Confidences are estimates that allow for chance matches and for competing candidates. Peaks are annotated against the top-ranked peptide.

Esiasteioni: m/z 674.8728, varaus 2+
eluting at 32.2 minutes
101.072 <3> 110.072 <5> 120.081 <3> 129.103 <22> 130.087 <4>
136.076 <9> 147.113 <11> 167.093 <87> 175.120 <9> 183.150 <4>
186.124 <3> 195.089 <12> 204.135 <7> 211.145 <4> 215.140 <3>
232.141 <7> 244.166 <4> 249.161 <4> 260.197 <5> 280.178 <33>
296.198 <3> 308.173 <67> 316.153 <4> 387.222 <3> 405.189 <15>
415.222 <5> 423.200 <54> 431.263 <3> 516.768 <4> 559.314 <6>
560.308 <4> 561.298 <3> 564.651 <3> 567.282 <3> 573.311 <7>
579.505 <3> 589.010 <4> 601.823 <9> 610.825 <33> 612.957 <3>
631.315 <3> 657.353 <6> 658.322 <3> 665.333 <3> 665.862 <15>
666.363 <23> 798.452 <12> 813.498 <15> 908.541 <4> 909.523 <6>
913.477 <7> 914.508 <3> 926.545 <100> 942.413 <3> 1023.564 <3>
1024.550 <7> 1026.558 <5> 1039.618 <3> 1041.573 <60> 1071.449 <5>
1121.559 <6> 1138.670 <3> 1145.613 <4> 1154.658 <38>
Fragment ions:
* 147.113 = y1 +K
* 204.135 = y2 +G
* 431.263 = y4 +NL
* 560.308 = y5 +E
* 926.545 = y8 +PIR
* 1041.573 = y9 +D
* 1154.658 = y10 +L
* 308.173 = b2 +H[Carbamidomethyl]L
* 423.200 = b3 +D
* 516.768 = b8^2
* 1145.613 = b9 +L
* 573.311 = b9^2
* 601.823 = b10^2 +G
* 129.103 = y1-H2O
* 130.087 = y1-NH3
* 186.124 = y2-H2O
* 908.541 = y8-H2O
* 909.523 = y8-NH3
* 1023.564 = y9-H2O
* 1024.550 = y9-NH3
* 405.189 = b3-H2O
* 167.093 = a1
* 280.178 = a2
* 665.862 = parent-H2O^2
* 666.363 = parent-NH3^2
* 183.150 = internal PI-CO
* 211.145 = internal PI
* 110.072 = Imm-H
Peptide: H[Carbamidomethyl]LDPIRENLGK - 0.75 / [Carbamidomethyl]-HLDPIRENLGK - 0.15
These differ only in where the modification sits.
Organism: Homo sapiens

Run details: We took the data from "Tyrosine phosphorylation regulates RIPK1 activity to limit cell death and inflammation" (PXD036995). The sample analysed here came from Homo sapiens. The sample: strain: HEK293T; material: cells; genotype: overexpression of Flag-tagged human RIPK1; treatment: anti-Flag pull-down of Flag-RIPK1; extract: anti-Flag immunoprecipitate, in-gel tryptic digest. enzyme=trypsin. Instrument: Orbitrap Fusion, HCD.